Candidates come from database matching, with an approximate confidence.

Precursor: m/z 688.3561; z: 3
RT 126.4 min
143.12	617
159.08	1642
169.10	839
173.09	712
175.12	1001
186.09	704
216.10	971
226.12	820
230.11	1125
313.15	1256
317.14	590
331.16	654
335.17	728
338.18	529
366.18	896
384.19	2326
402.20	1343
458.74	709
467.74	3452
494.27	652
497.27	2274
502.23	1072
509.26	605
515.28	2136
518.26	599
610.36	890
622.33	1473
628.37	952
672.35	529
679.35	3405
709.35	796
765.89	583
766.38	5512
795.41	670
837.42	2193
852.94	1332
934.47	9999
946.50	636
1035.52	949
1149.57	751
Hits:
* SAATALIGQTNTPASGGAK(fo)YR - 90%
Calculated mass: 2062.0443 Da | Mass error: +1.0 ppm | Intensity explained: 88% | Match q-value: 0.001 | Residues the ladder does not order: S1-A2, G8-T10, G17-A18
Interpreted peaks: {"b2": 159.08, "PA internal": 169.10, "AT internal": 173.09, "y1": 175.12, "GQ internal": 186.09, "TN internal": 216.10, "b3": 230.11, "b4-H2O": 313.15, "TNT internal": 317.14, "b4": 331.16, "y2": 338.18, "b5-H2O": 384.19, "b5": 402.20, "y9-H2O²⁺": 458.74, "y9²⁺": 467.74, "y3": 494.27, "b6-H2O": 497.27, "y10-H2O²⁺": 509.26, "b6": 515.28, "y10²⁺": 518.26, "b7-H2O": 610.36, "y5": 622.33, "b7": 628.37, "y6": 679.35, "y14-H2O²⁺": 709.35, "y15-H2O²⁺": 765.89, "y7": 766.38, "y8": 837.42, "y9": 934.47, "y10": 1035.52, "y11": 1149.57}

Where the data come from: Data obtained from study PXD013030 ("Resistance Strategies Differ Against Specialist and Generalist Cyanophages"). Sample conditions: organism: Synechococcus; treatment: uninfected. Protein cleavage by trypsin. MS/MS on Q Exactive, fragmentation by HCD.